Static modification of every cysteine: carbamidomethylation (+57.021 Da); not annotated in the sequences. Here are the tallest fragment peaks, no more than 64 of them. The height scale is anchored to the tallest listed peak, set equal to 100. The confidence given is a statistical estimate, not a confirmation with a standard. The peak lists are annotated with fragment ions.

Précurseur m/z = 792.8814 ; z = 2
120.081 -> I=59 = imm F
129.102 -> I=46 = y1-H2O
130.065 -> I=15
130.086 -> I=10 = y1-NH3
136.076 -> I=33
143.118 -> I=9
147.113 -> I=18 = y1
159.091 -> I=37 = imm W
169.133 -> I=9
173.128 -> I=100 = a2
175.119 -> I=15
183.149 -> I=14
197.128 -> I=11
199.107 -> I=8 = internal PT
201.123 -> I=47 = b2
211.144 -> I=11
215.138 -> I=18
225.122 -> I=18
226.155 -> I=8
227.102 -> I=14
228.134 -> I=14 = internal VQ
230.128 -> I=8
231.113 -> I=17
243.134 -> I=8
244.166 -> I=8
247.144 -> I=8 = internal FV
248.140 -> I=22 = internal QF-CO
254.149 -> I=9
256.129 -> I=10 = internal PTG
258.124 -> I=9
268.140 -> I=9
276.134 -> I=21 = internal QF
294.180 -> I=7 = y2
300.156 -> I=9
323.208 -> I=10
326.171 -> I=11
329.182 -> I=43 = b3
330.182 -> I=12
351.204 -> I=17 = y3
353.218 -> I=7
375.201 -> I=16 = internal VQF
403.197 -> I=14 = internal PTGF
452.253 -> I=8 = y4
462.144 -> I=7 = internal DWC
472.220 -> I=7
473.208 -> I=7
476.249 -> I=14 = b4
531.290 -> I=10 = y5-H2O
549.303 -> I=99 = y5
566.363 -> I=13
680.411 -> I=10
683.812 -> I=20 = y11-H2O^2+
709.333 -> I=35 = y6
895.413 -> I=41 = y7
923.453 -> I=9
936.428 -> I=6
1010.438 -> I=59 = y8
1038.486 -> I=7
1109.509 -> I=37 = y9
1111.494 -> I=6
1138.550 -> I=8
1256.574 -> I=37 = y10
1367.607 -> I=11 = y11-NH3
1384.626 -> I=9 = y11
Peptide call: TVQFVDWCPTGFK
Certainty: confident, 99%
Monoisotopic mass: 1583.7443 Da
Backbone bonds with an ion: 11 of 12

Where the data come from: Material from Arabidopsis thaliana was analysed. Recorded for this sample: material: anthers; time: flower stage 12-15; extract: immunoprecipitate. The sample was digested using trypsin. Measured on LTQ (HCD).